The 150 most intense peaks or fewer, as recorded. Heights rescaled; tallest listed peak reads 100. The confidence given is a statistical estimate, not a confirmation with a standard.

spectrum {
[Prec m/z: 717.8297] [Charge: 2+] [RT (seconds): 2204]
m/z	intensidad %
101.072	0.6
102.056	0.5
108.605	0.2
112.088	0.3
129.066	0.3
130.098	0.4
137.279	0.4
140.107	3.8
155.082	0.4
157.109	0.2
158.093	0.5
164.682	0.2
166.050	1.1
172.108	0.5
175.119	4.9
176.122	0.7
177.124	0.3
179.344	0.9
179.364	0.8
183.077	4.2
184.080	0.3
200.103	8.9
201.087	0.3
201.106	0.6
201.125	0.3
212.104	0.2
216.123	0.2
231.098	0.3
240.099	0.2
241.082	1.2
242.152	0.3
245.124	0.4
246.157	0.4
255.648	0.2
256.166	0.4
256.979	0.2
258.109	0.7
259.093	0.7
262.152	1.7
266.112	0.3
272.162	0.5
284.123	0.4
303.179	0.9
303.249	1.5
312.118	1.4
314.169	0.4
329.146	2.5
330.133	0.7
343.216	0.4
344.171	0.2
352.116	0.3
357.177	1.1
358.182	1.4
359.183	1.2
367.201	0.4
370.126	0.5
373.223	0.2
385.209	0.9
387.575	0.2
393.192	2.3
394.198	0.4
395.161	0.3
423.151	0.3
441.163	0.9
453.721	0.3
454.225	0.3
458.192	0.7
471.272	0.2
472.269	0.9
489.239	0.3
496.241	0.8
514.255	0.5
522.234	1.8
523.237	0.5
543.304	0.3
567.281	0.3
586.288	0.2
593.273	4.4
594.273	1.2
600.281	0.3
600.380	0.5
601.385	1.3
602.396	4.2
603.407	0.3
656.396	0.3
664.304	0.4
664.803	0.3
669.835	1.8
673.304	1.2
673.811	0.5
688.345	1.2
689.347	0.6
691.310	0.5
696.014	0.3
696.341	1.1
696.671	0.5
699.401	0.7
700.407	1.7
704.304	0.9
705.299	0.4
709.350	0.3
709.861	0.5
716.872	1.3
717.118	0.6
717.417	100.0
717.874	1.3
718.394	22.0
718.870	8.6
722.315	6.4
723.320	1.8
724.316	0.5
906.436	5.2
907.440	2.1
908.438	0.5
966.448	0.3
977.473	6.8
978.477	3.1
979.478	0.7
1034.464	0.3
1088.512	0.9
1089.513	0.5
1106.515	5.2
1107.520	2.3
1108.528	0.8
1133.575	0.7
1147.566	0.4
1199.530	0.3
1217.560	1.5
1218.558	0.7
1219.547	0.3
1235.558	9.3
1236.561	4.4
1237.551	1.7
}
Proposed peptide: AQEEAK(prop)EAEMSR, 90%
Mods: propionylation on K6
Theoretical neutral mass: 1433.6457 Da
Bonds covered: 10 of 11
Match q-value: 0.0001
Protein: DnaJ homolog subfamily C member 9 (DNAJC9, Q8WXX5)
Protein positions: 193-204
Species: Homo sapiens
Annotation: 1235.56 is y10+ | 200.10 is b2+ | 977.47 is y8+ | 722.32 is y6+ | 1106.52 is y9+ | 906.44 is y7+ | 175.12 is y1+ | 593.27 is y5+ | 1236.56 is y10+ isotope | 183.08 is b2-NH3+ | 978.48 is y8+ isotope | 329.15 is b3+ | 1107.52 is y9+ isotope | 393.19 is y3+ | 907.44 is y7+ isotope | 522.23 is y4+ | 723.32 is y6+ isotope | 262.15 is y2+ | 312.12 is b3-NH3+ | 241.08 is internal-EE-H2O | 673.30 is y11-H2O++ | 594.27 is y5+ isotope | 357.18 is b6++ | 385.21 is internal-EAK(prop) | 441.16 is b4-NH3+ | 1088.51 is y9-H2O+ | 704.30 is y6-H2O+ | 1108.53 is y9+ 2nd isotope | 176.12 is y1+ isotope | 258.11 is internal-QE | 979.48 is y8+ 2nd isotope | 458.19 is b4+ | 259.09 is internal-EE | 101.07 is imm(Q) | 201.11 is b2+ isotope | 172.11 is a2+ | 514.26 is internal-EEAK(prop) | 1089.51 is y9-H2O+ isotope | 523.24 is y4+ isotope | 158.09 is y1-NH3+ | 673.81 is y11-H2O++ isotope | 102.06 is imm(E) | 908.44 is y7+ 2nd isotope | 245.12 is y2-NH3+ | 256.17 is internal-AK(prop) | 394.20 is y3+ isotope | 314.17 is internal-K(prop)E | 231.10 is internal-EE-CO | 453.72 is y7++ | 184.08 is b2-NH3+ isotope | 454.23 is y7++ isotope | 112.09 is imm(R-NH3) | 489.24 is y8++ | 201.09 is internal-EA | 157.11 is y1-H2O+ | 240.10 is internal-QE-H2O

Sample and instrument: Species of origin: Homo sapiens. Experimental condition: strain: U2OS; material: cells (histone gel bands from total extract). Protein digestion was performed with trypsin. Fragmentation was carried out by HCD, with Q Exactive HF as the instrument.